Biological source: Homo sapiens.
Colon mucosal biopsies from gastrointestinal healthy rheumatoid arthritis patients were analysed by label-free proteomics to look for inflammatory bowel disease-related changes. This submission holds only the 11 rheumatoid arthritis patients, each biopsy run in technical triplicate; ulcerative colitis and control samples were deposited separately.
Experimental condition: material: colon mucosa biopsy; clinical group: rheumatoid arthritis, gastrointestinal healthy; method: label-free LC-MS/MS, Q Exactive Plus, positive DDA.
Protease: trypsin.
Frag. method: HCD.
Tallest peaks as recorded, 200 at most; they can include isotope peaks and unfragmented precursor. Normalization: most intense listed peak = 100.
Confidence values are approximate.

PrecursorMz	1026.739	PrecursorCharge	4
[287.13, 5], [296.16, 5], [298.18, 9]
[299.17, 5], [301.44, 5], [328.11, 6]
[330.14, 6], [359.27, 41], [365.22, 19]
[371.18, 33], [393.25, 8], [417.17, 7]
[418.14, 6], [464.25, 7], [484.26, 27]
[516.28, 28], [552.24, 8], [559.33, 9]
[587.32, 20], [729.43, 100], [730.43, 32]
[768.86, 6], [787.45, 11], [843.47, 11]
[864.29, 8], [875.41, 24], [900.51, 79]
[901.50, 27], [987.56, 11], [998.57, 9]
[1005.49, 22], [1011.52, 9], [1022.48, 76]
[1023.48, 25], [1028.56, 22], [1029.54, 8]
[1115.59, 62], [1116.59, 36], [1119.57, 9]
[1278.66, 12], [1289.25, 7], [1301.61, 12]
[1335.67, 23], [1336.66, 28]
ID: GPVYVAC(cam)QFPISLLQAC(cam)SGMNDPDFGYSQGNPC(cam)ILVK picked at isotope +1
Confidence: 0.90
Modified residues: carbamidomethylation on C7, carbamidomethylation on C17 and carbamidomethylation on C33 | Formula: C181H276N46O55S4 | Explained intensity: 79% | From protein: Sodium/potassium-transporting ATPase subunit beta-3 (ATP1B3, P54709) | Neutral mass: 4102.927 Da (M+1 peak) | Stretches of unproven order: G1-V5, C7-Q8, P10-F25, P32-I34, L35-K37
What each peak is: 298.18 int. PIS, 328.11 int. DPD, 359.27 y3, 365.22 y6++, 371.18 int. PC(cam)I, 418.14 int. GMND, 484.26 int. PC(cam)IL, 516.28 b5, 587.32 b6, 729.43 y6, 730.43 y6 13C, 843.47 y7, 875.41 b8, 900.51 y8, 1011.52 y9-NH3, 1022.48 b9, 1023.48 b9 13C, 1028.56 y9, 1115.59 y10, 1116.59 y10 13C, 1278.66 y11, 1335.67 y12, 1336.66 y12 13C